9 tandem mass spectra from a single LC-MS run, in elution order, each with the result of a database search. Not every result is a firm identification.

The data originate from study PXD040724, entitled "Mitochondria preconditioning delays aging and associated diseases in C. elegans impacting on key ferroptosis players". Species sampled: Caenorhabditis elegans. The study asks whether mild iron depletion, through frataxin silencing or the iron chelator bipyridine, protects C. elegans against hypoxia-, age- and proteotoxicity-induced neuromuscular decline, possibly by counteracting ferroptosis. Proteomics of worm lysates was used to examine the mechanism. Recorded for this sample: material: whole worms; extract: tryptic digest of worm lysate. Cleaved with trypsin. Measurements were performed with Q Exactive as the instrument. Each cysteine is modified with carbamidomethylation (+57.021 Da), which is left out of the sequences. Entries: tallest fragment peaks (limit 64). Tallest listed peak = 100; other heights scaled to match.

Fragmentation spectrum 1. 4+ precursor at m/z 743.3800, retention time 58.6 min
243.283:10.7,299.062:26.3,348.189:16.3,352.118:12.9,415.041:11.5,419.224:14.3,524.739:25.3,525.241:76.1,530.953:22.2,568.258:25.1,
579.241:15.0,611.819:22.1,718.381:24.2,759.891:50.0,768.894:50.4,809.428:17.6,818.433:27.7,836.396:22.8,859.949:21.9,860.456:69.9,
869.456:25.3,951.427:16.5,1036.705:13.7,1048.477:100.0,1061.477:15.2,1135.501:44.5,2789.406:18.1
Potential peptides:
- LKTNHIGHTGYVNTVTVSPDGSLCASGGK | 90%
Modifications: only the fixed ones
Molecular formula: C126H204N38O43S
Precursor mass error: +8.2 ppm
From protein: Small ribosomal subunit protein RACK1 (rack-1, Q21215)
Measured neutral mass: 2969.491 Da
Peak assignments:
348.189: y4
419.224: y5
836.396: y9
951.427: y10
1048.477: y11
524.739: y11^2+
1135.501: y12
568.258: y12^2+
611.819: b11^2+
718.381: b13^2+
768.894: b14^2+
818.433: b15^2+
759.891: b14-H2O^2+
809.428: b15-H2O^2+
859.949: b16-H2O^2+
860.456: b16-NH3^2+

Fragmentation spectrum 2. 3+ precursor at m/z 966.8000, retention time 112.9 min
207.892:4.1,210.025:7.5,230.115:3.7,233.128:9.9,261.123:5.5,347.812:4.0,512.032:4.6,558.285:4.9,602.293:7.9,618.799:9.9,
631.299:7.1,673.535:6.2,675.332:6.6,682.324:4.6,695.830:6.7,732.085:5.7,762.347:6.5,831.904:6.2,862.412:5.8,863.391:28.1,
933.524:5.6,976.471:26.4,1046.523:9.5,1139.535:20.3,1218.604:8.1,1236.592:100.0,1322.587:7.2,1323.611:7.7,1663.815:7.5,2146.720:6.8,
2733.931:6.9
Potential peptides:
- AKCELSSTTQTDINLPYITMDQSGPK | 90%
Modifications: only the fixed ones
Molecular formula: C122H200N32O45S2
Precursor mass error: -0.2 ppm
From protein: Heat shock protein hsp-6 (hsp-6, P11141)
Measured neutral mass: 2897.378 Da
Peak assignments:
631.299: y6
762.347: y7
863.391: y8
976.471: y9
1139.535: y10
1236.592: y11
618.799: y11^2+
675.332: y12^2+
602.293: b5
1322.587: b12
831.904: b15^2+
230.115: int. TQ
233.128: int. PY-CO
261.123: int. PY

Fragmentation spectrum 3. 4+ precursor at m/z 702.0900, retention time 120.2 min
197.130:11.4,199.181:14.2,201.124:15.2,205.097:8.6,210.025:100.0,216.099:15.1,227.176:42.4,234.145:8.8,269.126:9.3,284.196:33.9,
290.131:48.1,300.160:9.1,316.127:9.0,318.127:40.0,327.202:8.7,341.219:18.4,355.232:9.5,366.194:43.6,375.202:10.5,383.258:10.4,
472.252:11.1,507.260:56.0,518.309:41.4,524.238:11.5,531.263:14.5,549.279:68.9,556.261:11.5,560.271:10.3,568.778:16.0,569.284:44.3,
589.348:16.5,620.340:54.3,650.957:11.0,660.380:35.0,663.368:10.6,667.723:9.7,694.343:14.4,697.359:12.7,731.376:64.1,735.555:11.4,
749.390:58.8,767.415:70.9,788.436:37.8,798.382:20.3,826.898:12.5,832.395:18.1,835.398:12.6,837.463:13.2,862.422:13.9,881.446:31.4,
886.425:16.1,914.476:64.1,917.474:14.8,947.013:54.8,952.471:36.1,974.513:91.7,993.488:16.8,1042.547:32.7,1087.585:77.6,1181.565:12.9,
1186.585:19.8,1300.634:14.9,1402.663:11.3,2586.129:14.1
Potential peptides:
- HTGPGVLSMANAGPNTNGSQFFLCTVK | 90%
Modifications: only the fixed ones
Molecular formula: C121H189N35O38S2
Precursor mass error: -2.3 ppm
Measured neutral mass: 2804.331 Da
Peak assignments:
507.260: y4
620.340: y5
767.415: y6
914.476: y7
1042.547: y8
1186.585: y10
1300.634: y11
835.398: y15^2+
549.279: b6
749.390: b8
375.202: b8^2+
568.778: b12^2+
798.382: y14-NH3^2+
826.898: y15-NH3^2+
531.263: b6-H2O
731.376: b8-H2O
366.194: b8-H2O^2+
862.422: b9-H2O
560.271: b12-NH3^2+
269.126: int. GPN

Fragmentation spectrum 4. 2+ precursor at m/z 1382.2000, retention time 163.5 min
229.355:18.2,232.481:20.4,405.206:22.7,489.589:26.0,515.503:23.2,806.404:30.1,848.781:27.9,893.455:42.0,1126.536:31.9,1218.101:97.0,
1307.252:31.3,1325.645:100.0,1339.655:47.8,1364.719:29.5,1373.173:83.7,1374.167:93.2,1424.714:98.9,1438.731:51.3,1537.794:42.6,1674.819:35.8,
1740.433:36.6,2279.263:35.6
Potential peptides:
- LTNPTYGDLNHLVSLTMSGVTTCLR | 90%
Modifications: only the fixed ones
Molecular formula: C118H195N33O39S2
Precursor mass error: +4.5 ppm
Measured neutral mass: 2762.385 Da
Peak assignments:
806.404: y7
893.455: y8
1325.645: y12
1424.714: y13
1537.794: y14
1218.101: y22^2+
1339.655: b12
1438.731: b13
1373.173: precursor-H2O^2+

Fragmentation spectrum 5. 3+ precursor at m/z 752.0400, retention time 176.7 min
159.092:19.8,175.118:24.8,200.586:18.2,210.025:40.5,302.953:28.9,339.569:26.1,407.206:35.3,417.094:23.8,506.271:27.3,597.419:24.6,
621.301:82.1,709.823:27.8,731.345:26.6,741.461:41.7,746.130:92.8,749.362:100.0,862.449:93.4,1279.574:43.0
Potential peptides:
- AKFYPEDVAEEIIQDVTMR | 90%
Modifications: none
Molecular formula: C100H156N24O33S
Precursor mass error: -0.2 ppm
From protein: Moesin/ezrin/radixin homolog 1 (erm-1, G5EGU8)
Measured neutral mass: 2253.098 Da
Peak assignments:
175.118: y1
407.206: y3
506.271: y4
621.301: y5
749.362: y6
862.449: y7
1279.574: b11
731.345: y6-H2O

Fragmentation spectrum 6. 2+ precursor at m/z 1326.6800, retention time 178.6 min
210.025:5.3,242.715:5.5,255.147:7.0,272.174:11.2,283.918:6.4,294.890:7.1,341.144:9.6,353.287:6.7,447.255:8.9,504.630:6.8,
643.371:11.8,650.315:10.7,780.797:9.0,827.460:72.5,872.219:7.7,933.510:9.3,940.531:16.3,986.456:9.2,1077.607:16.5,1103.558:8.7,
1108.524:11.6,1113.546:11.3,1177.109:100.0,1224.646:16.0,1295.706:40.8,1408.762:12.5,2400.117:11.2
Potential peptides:
- WLPAGDTMLQMIAFHLPSPVTAQK | 90%
Modifications: none
Molecular formula: C122H190N30O32S2
Precursor mass error: -5.6 ppm
From protein: Elongation factor 2 (eef-2, P29691)
Measured neutral mass: 2651.345 Da
Peak assignments:
447.255: y4
643.371: y6
827.460: y8
940.531: y9
1077.607: y10
1295.706: y12
1177.109: y22^2+
1113.546: b10
1103.558: b20^2+
1224.646: y23-H2O^2+
272.174: a2
341.144: int. PAGD

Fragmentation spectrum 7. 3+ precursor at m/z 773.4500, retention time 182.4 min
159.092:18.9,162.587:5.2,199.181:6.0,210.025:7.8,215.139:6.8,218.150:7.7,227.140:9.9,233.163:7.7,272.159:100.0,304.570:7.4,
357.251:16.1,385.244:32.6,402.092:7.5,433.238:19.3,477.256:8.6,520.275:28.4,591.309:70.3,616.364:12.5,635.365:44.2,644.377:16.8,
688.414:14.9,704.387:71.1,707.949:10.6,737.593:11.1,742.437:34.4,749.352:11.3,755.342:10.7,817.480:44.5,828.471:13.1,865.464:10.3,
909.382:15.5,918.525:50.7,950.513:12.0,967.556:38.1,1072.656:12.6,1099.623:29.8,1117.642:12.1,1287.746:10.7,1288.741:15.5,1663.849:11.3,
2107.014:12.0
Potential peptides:
- TGLIPLAHGLVSAGLTLIASGGTAK | 90%
Modifications: none
Molecular formula: C104H180N28O31
Precursor mass error: -3.8 ppm
From protein: Bifunctional purine biosynthesis protein ATIC (atic-1, Q95QQ4)
Measured neutral mass: 2317.328 Da
Peak assignments:
218.150: y2
433.238: y5
520.275: y6
591.309: y7
704.387: y8
817.480: y9
918.525: y10
967.556: y21^2+
272.159: b3
385.244: b4
1072.656: b11
1287.746: b14
644.377: b14^2+
635.365: b14-H2O^2+
742.437: b16-H2O^2+
357.251: a4
215.139: int. LT
1288.741: b14 isotope

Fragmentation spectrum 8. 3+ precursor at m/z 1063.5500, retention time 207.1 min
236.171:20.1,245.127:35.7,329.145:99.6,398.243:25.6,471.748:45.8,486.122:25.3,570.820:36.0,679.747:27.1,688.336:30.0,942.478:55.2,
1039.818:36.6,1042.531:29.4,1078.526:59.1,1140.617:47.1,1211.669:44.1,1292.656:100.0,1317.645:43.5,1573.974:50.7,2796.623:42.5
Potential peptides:
- AAVEKDTVQVVAVNDPFITIDYMVYLFK | 60%
- none of these | 40%
Measured neutral mass: 3187.628 Da
Peak assignments:
1078.526: y8
1292.656: y10
942.478: b9
471.748: b9^2+
1140.617: b11
570.820: b11^2+
1211.669: b12
245.127: int. PF
329.145: int. VND

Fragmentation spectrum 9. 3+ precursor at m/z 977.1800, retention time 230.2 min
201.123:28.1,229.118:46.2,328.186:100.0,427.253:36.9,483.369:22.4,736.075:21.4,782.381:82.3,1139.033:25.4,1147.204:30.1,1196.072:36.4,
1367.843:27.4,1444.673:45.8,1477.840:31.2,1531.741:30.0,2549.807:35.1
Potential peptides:
- DLVVLLFETALLASGFSLEEPQSHASR | 60%
- none of these | 40%
Measured neutral mass: 2928.518 Da
Peak assignments:
782.381: y7
1444.673: y13
229.118: b2
328.186: b3
427.253: b4
201.123: a2